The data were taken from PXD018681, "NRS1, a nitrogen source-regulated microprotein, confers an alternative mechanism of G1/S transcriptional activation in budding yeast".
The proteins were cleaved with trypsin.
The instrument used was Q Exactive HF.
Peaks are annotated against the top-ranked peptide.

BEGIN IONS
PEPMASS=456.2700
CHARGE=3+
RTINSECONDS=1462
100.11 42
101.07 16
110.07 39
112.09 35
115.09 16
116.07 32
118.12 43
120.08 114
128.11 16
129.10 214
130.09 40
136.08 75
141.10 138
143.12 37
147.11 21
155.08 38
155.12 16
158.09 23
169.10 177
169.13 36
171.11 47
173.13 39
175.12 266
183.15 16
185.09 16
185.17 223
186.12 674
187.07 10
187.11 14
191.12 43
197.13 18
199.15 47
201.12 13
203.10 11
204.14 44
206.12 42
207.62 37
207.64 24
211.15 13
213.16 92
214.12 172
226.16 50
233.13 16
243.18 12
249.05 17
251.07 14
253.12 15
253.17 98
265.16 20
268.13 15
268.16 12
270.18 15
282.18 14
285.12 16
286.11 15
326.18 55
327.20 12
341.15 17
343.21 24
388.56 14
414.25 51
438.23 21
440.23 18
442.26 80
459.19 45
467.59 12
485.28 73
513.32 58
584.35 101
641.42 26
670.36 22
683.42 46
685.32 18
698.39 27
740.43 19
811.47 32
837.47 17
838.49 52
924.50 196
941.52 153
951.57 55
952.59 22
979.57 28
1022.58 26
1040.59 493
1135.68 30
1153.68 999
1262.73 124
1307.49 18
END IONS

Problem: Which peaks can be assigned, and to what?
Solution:
- 175.12: y1 +R
- 343.21: y3 +PA
- 414.25: y4 +A
- 485.28: y5 +A
- 584.35: y6 +V
- 941.52: y9 +SNR
- 1040.59: y10 +V
- 1153.68: y11 +I
- 214.12: b2 +NV
- 327.20: b3 +I
- 158.09: y1-NH3
- 326.18: y3-NH3
- 837.47: y8-NH3
- 924.50: y9-NH3
- 1022.58: y10-H2O
- 1135.68: y11-H2O
- 186.12: a2
- 141.10: int AP-CO
- 143.12: int VA-CO
- 169.10: int AP
- 171.11: int VA
- 185.17: int VI-CO
- 187.11: int VS
- 213.16: int VI
- 112.09: imm R-NH3

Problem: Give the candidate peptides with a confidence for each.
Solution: NVIVSNRVAAPAR
How sure: 99%
Close rivals: none